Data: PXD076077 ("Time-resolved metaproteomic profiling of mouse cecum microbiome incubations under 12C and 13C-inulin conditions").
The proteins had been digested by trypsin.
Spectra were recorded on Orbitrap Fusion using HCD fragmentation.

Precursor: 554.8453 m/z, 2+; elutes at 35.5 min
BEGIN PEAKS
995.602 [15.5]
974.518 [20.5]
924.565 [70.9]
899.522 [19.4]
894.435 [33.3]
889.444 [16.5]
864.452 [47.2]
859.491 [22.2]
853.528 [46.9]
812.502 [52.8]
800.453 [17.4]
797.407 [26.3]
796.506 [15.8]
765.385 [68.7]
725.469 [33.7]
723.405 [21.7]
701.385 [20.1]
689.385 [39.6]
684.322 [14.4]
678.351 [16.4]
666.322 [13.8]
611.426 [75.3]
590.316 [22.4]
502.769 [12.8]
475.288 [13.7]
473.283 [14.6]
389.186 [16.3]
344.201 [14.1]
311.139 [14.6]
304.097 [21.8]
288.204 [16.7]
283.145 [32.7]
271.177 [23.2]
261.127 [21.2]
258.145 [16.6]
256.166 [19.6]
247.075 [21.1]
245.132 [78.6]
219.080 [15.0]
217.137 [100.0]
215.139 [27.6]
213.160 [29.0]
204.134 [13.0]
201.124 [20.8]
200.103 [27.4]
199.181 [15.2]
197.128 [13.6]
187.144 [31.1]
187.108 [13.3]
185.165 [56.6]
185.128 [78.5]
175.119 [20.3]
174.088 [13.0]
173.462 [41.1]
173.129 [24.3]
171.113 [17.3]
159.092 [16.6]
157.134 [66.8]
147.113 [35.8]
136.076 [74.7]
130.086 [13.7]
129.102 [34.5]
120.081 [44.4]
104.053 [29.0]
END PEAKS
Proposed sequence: LAAGANPIILR [0.75] / IAAGANPIILR [0.25]
Leucine and isoleucine cannot be told apart here.
Peaks accounted for (first sequence): 185.13: b2+; 611.43: y5+; 924.57: y9+; 157.13: a2+; 853.53: y8+; 725.47: y6+; 200.10: internal-AAG; 271.18: y2-NH3+; 175.12: y1+; 256.17: b3+; 288.20: y2+; 796.51: y7+; 995.60: y10+